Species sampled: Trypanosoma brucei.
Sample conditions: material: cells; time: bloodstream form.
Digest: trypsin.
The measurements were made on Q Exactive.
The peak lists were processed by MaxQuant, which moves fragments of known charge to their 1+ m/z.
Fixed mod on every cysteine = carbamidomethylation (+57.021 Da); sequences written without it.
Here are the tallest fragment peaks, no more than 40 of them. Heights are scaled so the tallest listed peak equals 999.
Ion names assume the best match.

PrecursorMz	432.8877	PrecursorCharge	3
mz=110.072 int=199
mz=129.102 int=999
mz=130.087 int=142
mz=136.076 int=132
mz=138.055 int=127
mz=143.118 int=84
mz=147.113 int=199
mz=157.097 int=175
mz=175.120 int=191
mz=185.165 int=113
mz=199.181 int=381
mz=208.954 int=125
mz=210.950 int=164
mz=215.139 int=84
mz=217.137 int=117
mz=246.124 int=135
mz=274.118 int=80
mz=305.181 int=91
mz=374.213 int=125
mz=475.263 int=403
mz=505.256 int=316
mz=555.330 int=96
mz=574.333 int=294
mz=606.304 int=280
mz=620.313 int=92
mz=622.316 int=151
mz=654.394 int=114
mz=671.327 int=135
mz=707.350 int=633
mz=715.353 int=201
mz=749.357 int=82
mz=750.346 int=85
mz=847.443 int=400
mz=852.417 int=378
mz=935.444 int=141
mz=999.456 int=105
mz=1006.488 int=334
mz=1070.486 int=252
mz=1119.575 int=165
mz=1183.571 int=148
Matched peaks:
y1 +K: 147.113
y3 +GT: 305.181
y5 +HL: 555.330
y6 +C: 715.353
y7 +H: 852.417
y8 +M(ox): 999.456
y9 +A: 1070.486
y10 +L: 1183.571
y1-H2O: 129.102
y1-NH3: 130.087
y9-CH4SO: 1006.488
y10-CH4SO: 1119.575
a2: 199.181
imm H: 110.072
Likeliest peptide: LLAM(ox)HCHLGTK - 90%
Modified residues: oxidation on M4; Precursor error: -5.1 ppm; Share of listed intensity explained: 44%; Measured neutral mass: 1295.641 Da; Order not fixed by the main ion series: H7-L8, G9-T10